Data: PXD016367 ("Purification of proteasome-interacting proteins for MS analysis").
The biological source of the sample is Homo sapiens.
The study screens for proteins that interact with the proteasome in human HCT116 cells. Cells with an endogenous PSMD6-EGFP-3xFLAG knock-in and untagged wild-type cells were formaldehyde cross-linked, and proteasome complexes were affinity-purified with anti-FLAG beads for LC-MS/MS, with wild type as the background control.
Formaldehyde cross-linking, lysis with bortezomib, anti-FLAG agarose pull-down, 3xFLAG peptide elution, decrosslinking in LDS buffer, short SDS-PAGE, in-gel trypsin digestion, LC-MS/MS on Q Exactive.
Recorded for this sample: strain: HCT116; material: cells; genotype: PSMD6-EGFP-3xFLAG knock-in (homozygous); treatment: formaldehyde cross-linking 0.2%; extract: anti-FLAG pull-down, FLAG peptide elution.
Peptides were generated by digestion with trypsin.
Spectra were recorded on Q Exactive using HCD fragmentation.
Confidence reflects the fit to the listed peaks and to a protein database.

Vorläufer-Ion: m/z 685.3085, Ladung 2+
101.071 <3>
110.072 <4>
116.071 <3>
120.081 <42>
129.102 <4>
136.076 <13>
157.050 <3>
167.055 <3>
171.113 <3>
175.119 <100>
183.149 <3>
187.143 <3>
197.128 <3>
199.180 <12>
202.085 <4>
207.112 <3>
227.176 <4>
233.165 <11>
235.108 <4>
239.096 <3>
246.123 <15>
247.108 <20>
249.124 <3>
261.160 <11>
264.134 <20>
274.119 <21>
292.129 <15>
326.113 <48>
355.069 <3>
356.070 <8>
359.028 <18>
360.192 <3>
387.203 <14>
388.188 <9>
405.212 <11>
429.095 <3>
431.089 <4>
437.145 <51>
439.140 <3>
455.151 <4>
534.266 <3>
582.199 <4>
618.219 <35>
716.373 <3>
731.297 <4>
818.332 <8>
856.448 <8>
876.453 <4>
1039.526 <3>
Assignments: 101.071 a1, 120.081 immonium F, 136.076 immonium Y, 175.119 y1, 207.112 int. FS-CO, 233.165 int. LF-CO, 235.108 int. FS, 261.160 int. LF, 264.134 a2, 274.119 b2-H2O, 292.129 b2, 326.113 y2, 387.203 b3-H2O, 388.188 b3-NH3, 405.212 b3, 437.145 y3-H2O, 455.151 y3, 534.266 b4-H2O, 618.219 y4, 731.297 y5, 818.332 y6
Interpretation: QYLFSLYEC(+47.98)R (confidence 90%)
Molecular formula: C61H88N14O20S
Calculated mass: 1368.6020 Da
Mass error: +0.3 ppm
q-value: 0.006
Residues the ladder does not order: Q1-Y2